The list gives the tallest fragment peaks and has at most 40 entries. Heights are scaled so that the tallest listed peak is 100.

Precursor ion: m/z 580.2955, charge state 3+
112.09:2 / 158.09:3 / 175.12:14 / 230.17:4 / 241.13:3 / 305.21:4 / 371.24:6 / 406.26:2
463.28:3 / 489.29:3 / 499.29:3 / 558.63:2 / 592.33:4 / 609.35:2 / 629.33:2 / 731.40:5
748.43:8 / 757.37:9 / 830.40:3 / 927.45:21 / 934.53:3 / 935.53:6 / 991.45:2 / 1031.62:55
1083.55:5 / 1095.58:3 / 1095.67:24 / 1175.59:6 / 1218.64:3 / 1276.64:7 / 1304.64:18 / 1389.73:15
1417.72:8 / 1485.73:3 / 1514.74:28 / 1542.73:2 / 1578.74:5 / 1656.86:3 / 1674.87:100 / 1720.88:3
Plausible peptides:
1. [TMTpro]-TGERPSNEEIM[Oxidation]R (confidence 0.99)
PTMs: a TMTpro tag on the N-terminus and oxidation on M11
Elemental formula: C64[13C]7H120N20[15N]2O26S
Monoisotopic mass: 1737.8640 Da
Bonds covered: 8 of 11
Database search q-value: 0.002
Source protein: Mitochondrial proton/calcium exchanger protein (Letm1, Q9Z2I0)
Residues: 295-306
Precursor neutral mass: 1737.865 Da
Peak labels: 927.45 -> y_8-CH4SO | 1304.64 -> b_9 | 1389.73 -> a_10 | 175.12 -> y_1 | 748.43 -> b_4 | 1417.72 -> b_10 | 1276.64 -> a_9 | 1175.59 -> b_8 | 371.24 -> y_3-CH4SO | 731.40 -> b_4-NH3 | 1083.55 -> y_9-CH4SO | 592.33 -> b_3 | 305.21 -> cleaved tag | 158.09 -> y_1-NH3 | 830.40 -> y_7-CH4SO | 463.28 -> b_2 | 991.45 -> y_8 | 406.26 -> b_1 | 112.09 -> immonium R-NH3 | 629.33 -> y_5-CH4SO

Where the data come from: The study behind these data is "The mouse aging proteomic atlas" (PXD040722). Organism: Mus musculus. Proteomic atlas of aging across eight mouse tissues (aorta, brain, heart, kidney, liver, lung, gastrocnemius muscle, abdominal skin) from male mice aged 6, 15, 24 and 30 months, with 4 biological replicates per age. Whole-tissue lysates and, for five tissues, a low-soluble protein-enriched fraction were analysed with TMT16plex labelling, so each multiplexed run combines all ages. Recorded for this sample: strain: C57BL/6J; genotype: wild type; mixed in run: ages 6, 15, 24 and 30 months. Cleavage enzyme: trypsin. What were the spectra measured on? Orbitrap Fusion Lumos.